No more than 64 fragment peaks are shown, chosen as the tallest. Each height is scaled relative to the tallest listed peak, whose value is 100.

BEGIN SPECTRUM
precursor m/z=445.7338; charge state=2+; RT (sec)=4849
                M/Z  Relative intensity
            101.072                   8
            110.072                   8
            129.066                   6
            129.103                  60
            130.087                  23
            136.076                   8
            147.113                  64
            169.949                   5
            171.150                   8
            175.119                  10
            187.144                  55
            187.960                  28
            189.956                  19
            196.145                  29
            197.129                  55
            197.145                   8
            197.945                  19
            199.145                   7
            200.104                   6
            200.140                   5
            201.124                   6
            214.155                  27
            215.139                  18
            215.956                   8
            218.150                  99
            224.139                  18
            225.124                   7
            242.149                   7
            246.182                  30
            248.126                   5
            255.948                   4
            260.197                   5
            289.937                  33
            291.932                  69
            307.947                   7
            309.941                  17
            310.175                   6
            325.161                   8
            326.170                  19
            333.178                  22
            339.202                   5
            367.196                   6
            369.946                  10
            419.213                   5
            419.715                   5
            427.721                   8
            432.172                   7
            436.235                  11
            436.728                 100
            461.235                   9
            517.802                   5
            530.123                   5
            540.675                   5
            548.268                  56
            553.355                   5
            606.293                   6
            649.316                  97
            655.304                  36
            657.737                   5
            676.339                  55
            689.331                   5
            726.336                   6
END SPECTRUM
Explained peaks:
101.072  a1
129.103  y1-H2O
130.087  y1-NH3
147.113  y1
187.144  int. LT-CO
197.129  int. LT-H2O
200.140  y2-H2O
201.124  y2-NH3
214.155  a2
215.139  int. LT
218.150  y2
224.139  b2-H2O
225.124  b2-NH3
242.149  b2
325.161  y6++
326.170  b3-NH3
333.178  y3
432.172  int. TSQD
436.728  prec-H2O++
461.235  y4
548.268  y5
649.316  y6
655.304  b6-H2O
726.336  b7-H2O
Sequence: QLTSQDAK
Reliability: firm
Modified residues: none; Formula: C36H63N11O15; Calculated monoisotopic mass: 889.4505 Da; Matched intensity: 63%; Bonds covered: 6 of 7; Protein match: Protein-tyrosine kinase 2-beta (PTK2B, Q14289); Species: Homo sapiens; Order taken from the database: Q1-L2

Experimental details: Sample: Homo sapiens. Experimental condition: extract: multidrug inhibitor bead kinase enrichment; method: 2 m monolithic silica-C18 column, Q Exactive. Enzymatic digestion was performed using trypsin. Fragmentation mode: HCD.